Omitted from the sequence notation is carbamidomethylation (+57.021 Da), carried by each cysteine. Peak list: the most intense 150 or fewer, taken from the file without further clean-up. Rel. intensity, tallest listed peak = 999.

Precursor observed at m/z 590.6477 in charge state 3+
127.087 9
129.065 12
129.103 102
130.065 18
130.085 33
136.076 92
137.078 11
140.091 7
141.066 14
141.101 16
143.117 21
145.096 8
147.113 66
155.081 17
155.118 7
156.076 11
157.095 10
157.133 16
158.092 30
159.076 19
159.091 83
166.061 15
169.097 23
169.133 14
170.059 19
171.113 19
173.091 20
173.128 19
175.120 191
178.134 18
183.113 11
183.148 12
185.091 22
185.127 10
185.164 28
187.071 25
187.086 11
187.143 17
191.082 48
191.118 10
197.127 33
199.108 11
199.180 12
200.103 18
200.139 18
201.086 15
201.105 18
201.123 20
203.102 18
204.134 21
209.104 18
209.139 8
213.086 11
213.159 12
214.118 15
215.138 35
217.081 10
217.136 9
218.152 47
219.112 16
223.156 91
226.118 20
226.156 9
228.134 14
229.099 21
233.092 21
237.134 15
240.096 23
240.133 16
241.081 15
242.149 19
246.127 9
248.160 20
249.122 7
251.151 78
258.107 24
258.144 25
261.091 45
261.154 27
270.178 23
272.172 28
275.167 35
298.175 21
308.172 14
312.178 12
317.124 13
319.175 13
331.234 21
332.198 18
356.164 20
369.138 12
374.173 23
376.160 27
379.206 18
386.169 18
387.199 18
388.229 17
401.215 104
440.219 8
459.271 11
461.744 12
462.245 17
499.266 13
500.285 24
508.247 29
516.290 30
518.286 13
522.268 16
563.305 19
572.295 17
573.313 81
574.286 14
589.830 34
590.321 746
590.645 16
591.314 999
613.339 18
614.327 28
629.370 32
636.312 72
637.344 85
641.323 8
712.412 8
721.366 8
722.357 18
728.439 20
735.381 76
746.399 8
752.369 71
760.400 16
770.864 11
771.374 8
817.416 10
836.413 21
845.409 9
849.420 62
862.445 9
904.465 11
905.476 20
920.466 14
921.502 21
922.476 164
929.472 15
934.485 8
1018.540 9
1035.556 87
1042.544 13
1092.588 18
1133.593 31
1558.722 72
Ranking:
1. HLGAEQVIGIDHVPER, probability 0.99
Chemical formula: C77H124N24O24
Precursor error: -0.4 ppm
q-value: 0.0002
Taxon: Streptomyces rimosus
Neutral mass: 1768.921 Da
Order not shown by the fragments: H1-L2, P14-E15
Annotation:
ion	m/z
y(1)	175.120
y(3)	401.215
y(4)	500.285
y(5)	637.344
y(5)^2+	319.175
y(6)	752.369
y(8)	922.476
y(8)^2+	461.744
y(9)	1035.556
y(9)^2+	518.286
y(14)^2+	760.400
b(2)	251.151
b(3)	308.172
b(4)	379.206
b(5)	508.247
b(6)	636.312
b(7)	735.381
b(9)	905.476
b(11)	1133.593
y(1)-17	158.092
y(8)-18	904.465
y(9)-17	1018.540
a(2)	223.156
parent^3+	590.645
internal GAE-18	240.096
internal LGA	242.149
internal GAE	258.107
internal GAEQ	386.169

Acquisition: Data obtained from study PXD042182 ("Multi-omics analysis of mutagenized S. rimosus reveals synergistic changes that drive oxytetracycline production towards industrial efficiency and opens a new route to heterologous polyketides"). The sample was obtained from Streptomyces rimosus subsp. rimosus. Recorded for this sample: material: cells. Digest: trypsin. The mass spectrometer used for acquisition was Q Exactive HF. The peak lists were processed by MaxQuant, which moves fragments of known charge to their 1+ m/z.